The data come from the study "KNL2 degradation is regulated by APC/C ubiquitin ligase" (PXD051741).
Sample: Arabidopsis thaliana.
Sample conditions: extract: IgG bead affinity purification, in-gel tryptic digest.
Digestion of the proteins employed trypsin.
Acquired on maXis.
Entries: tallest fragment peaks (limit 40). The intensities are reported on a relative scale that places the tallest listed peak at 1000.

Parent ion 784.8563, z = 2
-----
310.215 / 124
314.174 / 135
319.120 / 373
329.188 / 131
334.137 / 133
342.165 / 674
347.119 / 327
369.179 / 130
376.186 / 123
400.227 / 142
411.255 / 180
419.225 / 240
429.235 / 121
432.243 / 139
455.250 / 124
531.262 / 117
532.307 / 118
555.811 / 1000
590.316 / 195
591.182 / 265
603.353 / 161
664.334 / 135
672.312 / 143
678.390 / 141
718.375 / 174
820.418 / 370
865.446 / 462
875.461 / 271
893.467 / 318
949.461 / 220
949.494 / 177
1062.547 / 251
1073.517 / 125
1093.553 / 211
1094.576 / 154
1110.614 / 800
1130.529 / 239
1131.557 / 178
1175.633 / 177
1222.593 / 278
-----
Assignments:
a2	319.120
b2	347.119
internal DIF	376.186
y4	419.225
y5	532.307
b4	591.182
y6	603.353
y7	718.375
y8	865.446
y10	1093.553
y11	1222.593
Assignment: C(+57.02)WEDIFDAISNAK
Confidence: 0.99
PTMs: carbamidomethylation on C1
Monoisotopic mass: 1567.6977 Da
Explained intensity: 28%
Bonds covered: 8 of 12
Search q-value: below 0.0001
Residues whose order the peaks leave open: C1-W2, S10-K13
Likely interfering peptide: IPVSSAPPGSWVLIEGVDASIMK, 3+, precursor 785.09. Ions: b3 310.215, y6 664.334, y8 820.418, b10 893.467, y9 949.461, y10 1062.547, y11 1175.633